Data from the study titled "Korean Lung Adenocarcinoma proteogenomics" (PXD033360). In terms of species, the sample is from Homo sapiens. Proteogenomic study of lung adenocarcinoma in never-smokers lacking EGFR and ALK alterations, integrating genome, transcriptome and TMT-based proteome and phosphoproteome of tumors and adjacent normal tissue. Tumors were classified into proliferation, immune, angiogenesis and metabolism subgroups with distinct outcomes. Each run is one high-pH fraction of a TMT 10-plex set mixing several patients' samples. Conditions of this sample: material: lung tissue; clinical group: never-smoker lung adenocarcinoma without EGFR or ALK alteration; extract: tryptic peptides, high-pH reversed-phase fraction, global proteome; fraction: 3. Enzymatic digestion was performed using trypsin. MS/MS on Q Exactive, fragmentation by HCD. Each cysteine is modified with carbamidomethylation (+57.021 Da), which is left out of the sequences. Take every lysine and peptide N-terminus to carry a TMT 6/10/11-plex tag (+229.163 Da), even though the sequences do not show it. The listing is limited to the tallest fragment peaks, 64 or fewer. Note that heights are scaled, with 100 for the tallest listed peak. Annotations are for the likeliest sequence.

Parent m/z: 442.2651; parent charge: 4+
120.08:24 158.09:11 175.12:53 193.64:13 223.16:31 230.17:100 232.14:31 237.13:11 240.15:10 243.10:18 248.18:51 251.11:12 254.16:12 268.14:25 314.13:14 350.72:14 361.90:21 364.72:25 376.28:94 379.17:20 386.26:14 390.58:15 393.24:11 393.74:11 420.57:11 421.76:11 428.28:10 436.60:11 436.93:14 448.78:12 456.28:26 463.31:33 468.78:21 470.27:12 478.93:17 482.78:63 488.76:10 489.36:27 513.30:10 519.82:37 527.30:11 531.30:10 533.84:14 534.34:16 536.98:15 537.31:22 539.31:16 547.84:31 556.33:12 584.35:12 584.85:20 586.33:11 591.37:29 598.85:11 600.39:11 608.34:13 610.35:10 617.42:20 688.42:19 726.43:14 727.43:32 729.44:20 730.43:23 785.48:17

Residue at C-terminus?
It is lysine (K).

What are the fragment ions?
y1 +K (376.28); y2 +S (463.31); y3 +A (534.34); y4 +G (591.37); y5 +P (688.42); y6 +P (785.48); y6^2 (393.24); y8^2 +PR (519.82); y10^2 +GT (598.85); b1^2 +R (193.64); b5^2 (364.72); b2-17 (456.28); b4-17 (610.35); b7-17^2 (482.78); b8-17^2 (531.30); b10-17^2 (608.34); tag ion (230.17); y6^2 isotope (393.74)

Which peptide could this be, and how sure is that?
RSPGTPRPPGASK (secure, 99%)

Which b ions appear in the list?
b1 and b5.

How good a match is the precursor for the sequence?
The calculated m/z comes out at 442.2664, for an error of -2.9 ppm.